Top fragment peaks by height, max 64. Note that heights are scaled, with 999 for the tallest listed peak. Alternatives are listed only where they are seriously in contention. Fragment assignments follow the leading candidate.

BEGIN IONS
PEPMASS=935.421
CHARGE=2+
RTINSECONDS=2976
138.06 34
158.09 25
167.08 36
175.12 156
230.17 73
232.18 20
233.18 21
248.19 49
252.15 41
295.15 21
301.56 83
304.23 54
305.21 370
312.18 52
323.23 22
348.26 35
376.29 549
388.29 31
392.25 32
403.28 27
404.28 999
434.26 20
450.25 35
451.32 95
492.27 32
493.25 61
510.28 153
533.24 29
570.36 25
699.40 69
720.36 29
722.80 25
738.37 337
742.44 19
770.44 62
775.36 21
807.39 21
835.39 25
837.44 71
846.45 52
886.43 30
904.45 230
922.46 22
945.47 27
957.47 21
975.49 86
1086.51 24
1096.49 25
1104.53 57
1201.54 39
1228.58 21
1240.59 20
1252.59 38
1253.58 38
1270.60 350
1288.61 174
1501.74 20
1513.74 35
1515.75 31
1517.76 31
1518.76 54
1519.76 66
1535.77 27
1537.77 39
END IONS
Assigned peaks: 175.12 y1 | 312.18 y2 | 510.28 y4 | 738.37 y6 | 404.28 b1 | 158.09 y1-NH3 | 295.15 y2-NH3 | 492.27 y4-H2O | 493.25 y4-NH3 | 720.36 y6-H2O | 807.39 y7-H3PO4 | 904.45 y8-H3PO4 | 975.49 y9-H3PO4 | 1104.53 y10-H3PO4 | 570.36 b3-H3PO4 | 699.40 b4-H3PO4 | 770.44 b5-H3PO4 | 376.29 a1 | 886.43 prec-H3PO4(2+) | 305.21 tag ion
Suggested sequence: [+304.2071]-VPS[+79.9663]EAPS[+79.9663]PMPTHR
Reliability: confident, 99%
Modifications: a TMTpro tag on the N-terminus, phosphorylation on S3 and phosphorylation on S7
Formula: C68[13C]7H123N19[15N]2O28P2S
Explained intensity: 62%
Bonds covered: 5 of 12
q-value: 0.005
Organism: Mus musculus
Precursor neutral mass: 1868.827 Da

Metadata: Biological source: Mus musculus. The sample: material: brain. Proteins were digested with trypsin. For these measurements the instrument was Q Exactive HF and fragmentation was done by HCD.